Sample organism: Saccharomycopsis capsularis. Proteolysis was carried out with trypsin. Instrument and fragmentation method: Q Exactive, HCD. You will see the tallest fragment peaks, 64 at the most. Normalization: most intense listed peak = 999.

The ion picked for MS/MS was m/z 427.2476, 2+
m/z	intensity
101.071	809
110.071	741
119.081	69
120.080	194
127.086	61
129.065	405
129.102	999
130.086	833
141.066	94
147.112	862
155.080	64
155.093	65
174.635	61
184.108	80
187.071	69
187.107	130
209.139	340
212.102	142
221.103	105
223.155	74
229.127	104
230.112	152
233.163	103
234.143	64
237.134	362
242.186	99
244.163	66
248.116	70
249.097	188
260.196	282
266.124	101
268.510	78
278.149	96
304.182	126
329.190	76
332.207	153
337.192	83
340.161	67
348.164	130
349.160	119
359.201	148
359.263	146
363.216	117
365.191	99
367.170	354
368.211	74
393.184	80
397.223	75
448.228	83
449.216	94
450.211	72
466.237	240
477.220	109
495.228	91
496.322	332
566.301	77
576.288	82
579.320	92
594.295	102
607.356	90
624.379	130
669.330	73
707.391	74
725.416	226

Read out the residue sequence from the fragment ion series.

Neutral mass 852.481 Da (precursor m/z 427.2476, 2+).

y ladder, starting at 19.018 for water plus a proton, read from the C-terminus:
y1 147.112: +128.094 = K
y2 260.196: +113.084 = L/I
y3 359.263: +99.067 = V
y4 496.322: +137.059 = H
y5 624.379: +128.057 = Q
Difference between MH+ and the last y ion: 229.11 = a gap consistent with Q + T

b ladder, read from the N-terminal end, beginning with a proton (1.007):
b(n) 129.065: +128.058 = a gap consistent with Q, or A + G
b(n) 230.112: +101.047 = T
b(n) 495.228: +265.116 = a gap consistent with H + Q
b(n) 594.295: +99.067 = V
Subtracting water and the last b ion from MH+: 241.18 = a gap consistent with K + L/I

From these steps alone: [gap 128.058]TQHVLK. Leu and Ile weigh the same, so both are written L.

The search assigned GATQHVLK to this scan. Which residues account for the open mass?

128.058: GA, 128.059 by calculation
Peptide mass: 852.482 Da (calculated).

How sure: 0.99
Fragment matches:
147.11 → y_1
260.20 → y_2
359.26 → y_3
496.32 → y_4
624.38 → y_5
363.22 → y_6++
129.07 → b_2
230.11 → b_3
495.23 → b_5
248.12 → b_5++
594.30 → b_6
129.10 → y_1-H2O
130.09 → y_1-NH3
242.19 → y_2-H2O
607.36 → y_5-NH3
304.18 → y_5-NH3++
212.10 → b_3-H2O
340.16 → b_4-H2O
477.22 → b_5-H2O
576.29 → b_6-H2O
101.07 → a_2
566.30 → a_6
209.14 → internal HV-CO
237.13 → internal HV
266.12 → internal QH
349.16 → internal TQH-H2O
365.19 → internal QHV
367.17 → internal TQH
466.24 → internal TQHV
110.07 → immonium H